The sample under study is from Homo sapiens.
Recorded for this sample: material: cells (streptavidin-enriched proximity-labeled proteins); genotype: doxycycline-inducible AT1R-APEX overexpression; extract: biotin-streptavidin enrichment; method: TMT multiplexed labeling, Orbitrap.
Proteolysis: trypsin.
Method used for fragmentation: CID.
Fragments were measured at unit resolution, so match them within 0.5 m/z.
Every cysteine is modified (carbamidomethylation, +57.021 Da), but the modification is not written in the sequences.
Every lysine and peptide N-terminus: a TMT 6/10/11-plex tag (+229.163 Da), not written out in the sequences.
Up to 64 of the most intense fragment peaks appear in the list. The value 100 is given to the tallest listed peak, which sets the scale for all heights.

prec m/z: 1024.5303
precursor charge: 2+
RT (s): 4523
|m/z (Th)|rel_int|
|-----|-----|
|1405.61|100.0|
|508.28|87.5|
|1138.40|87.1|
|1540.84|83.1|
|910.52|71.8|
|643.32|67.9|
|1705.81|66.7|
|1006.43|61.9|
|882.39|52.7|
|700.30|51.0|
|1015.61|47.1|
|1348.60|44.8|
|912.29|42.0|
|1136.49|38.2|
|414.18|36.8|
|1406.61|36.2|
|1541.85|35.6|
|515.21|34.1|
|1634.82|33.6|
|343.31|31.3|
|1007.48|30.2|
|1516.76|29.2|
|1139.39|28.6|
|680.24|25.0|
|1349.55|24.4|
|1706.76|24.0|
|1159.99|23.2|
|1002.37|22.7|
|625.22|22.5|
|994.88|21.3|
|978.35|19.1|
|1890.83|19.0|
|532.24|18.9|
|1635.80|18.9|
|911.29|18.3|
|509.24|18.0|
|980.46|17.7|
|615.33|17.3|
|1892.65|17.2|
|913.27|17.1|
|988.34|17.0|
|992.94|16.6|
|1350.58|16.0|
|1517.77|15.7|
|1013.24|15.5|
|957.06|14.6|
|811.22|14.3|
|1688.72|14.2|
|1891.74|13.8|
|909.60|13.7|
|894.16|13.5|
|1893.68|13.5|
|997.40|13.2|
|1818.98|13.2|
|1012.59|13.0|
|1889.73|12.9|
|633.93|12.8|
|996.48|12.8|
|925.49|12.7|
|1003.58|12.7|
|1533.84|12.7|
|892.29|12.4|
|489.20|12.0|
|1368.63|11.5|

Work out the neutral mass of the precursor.
Applying (m/z − 1.00728) × 2 yields 2047.046 Da.

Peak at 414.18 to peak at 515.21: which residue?
With a residue mass of 101.05, threonine (T) matches the gap of 101.03.

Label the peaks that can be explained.
508.28 (y3 +FWR); 680.24 (y5 +GD); 811.22 (y6 +M); 912.29 (y7 +T); 1138.40 (y9 +PE); 1348.60 (y11 +PL); 1405.61 (y12 +G); 1533.84 (y13 +Q); 1634.82 (y14 +T); 1705.81 (y15 +A); 343.31 (b1 +I); 414.18 (b2 +A); 515.21 (b3 +T); 643.32 (b4 +Q); 700.30 (b5 +G); 910.52 (b7 +PL); 1136.49 (b9 +PE); 1368.63 (b11 +TM); 1540.84 (b13 +GD); 1688.72 (y15-NH3); 625.22 (b4-H2O); 615.33 (a4); 1015.61 (precursor-H2O(2+)); 509.24 (y3 M+1); 913.27 (y7 M+1); 1139.39 (y9 M+1); 1349.55 (y11 M+1); 1406.61 (y12 M+1); 1541.85 (b13 M+1); 1635.80 (y14 M+1); 1706.76 (y15 M+1)

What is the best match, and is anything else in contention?
* IATQGPLPETMGDFWR (99%)